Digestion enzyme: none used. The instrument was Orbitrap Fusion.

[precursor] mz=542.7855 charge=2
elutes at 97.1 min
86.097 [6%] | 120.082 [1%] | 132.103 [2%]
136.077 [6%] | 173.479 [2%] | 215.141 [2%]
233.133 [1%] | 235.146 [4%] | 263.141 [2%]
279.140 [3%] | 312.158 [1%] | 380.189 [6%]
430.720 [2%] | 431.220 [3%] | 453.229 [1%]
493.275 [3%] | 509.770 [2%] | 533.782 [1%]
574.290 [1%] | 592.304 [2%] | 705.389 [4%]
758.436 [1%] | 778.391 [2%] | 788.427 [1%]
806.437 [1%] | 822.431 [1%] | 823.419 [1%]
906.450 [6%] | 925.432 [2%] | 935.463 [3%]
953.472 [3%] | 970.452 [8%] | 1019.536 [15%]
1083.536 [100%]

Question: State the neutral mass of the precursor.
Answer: The neutral mass is 1083.556 Da, from (m/z − 1.00728) × 2.

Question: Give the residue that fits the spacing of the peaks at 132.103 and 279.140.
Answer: The interval measures 147.037 and matches methionine (M) with oxidation, residue mass 147.035.

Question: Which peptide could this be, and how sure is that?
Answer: YVDTLLTM(ox)L (high)

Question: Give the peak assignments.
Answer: 86.097 (Imm-L/I); 132.103 (y1); 136.077 (Imm-Y); 215.141 (y2-CH4SO); 235.146 (a2); 263.141 (b2); 279.140 (y2); 380.189 (y3); 493.275 (y4); 533.782 (precursor-H2O²⁺); 574.290 (b5-H2O); 592.304 (b5); 705.389 (b6); 758.436 (y7-CH4SO); 788.427 (b7-H2O); 806.437 (b7); 822.431 (y7); 935.463 (b8-H2O); 953.472 (b8)

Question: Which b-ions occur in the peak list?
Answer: b2, b5, b6, b7 and b8.

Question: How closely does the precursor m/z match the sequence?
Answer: Calculation gives m/z 542.7834, hence an error of +3.9 ppm.